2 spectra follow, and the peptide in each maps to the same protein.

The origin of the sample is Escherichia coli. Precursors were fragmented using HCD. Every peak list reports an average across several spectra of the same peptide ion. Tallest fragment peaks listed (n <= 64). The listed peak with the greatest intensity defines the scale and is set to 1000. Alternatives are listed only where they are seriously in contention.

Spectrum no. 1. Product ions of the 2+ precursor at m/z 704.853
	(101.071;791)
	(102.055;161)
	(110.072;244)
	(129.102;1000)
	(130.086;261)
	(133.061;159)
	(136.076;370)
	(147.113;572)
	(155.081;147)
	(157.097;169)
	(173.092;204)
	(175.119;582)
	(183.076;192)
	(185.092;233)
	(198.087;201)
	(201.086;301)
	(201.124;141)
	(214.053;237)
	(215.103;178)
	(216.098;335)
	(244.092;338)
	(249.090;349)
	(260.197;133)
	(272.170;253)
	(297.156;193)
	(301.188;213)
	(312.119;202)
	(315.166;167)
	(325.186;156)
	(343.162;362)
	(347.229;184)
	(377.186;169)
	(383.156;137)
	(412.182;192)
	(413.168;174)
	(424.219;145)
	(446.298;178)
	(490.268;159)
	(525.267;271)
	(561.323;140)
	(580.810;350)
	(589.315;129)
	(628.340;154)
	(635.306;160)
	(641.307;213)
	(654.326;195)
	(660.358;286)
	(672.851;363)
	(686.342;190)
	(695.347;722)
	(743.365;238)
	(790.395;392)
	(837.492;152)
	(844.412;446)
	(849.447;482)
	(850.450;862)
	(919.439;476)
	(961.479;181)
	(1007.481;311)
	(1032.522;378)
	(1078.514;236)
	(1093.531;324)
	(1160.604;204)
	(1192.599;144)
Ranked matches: {"TM[Oxidation]KLEGGN[Deamidated]DVSLK": "99%"}
Ions assigned:
129.102,y_1-H2O
147.113,y_1
919.439,y_9
790.395,y_8
1032.522,y_10
672.851,p-CH4SO(2+)
580.810,y_11(2+)
249.090,b_2
244.092,internal EGG
130.086,y_1-NH3
185.092,b_2-CH4SO
1160.604,y_11
654.326,y_12(2+)
347.229,y_3
446.298,y_4
377.186,b_3
102.055,immonium E
490.268,b_4
561.323,y_5
260.197,y_2

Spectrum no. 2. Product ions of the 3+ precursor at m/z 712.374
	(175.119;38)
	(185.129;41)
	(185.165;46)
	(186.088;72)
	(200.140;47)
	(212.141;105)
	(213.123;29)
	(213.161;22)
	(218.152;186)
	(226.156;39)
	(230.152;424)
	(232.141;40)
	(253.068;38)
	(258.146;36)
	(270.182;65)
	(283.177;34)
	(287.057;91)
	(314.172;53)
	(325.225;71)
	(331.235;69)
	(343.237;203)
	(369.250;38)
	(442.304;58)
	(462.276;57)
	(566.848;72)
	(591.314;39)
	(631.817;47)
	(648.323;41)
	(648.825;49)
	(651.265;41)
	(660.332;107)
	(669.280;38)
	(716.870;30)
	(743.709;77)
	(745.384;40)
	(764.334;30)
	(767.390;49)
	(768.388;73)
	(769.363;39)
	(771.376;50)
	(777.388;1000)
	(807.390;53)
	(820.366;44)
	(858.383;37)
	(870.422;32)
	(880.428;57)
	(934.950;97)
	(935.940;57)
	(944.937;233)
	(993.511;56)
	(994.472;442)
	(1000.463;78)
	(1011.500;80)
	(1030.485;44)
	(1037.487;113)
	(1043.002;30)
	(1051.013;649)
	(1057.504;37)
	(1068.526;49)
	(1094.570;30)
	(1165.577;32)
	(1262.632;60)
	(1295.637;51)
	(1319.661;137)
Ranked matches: {"TKIVC[Carbamidomethyl]TIGPKTESEEMLAK": "99%"}
Ions assigned:
230.152,b_2
343.237,b_3
218.152,y_2
1319.661,y_12
1037.487,y_9
660.332,y_12(2+)
212.141,b_2-H2O
325.225,b_3-H2O
331.235,y_3
1262.632,y_11
442.304,b_4
462.276,y_4
807.390,y_7
767.390,y_14(2+)
200.140,y_2-H2O
631.817,y_11(2+)
591.314,y_5
283.177,internal GPK
1165.577,y_10
716.870,y_13(2+)
213.123,b_2-NH3

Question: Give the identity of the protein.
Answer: Pyruvate kinase I (pykF, P0AD61).

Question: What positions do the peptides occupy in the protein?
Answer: TKIVCTIGPKTESEEMLAK (4-22), TMKLEGGNDVSLK (74-86).

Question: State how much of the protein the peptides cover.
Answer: The coverage comes to 32 of 470 residues, or 7%.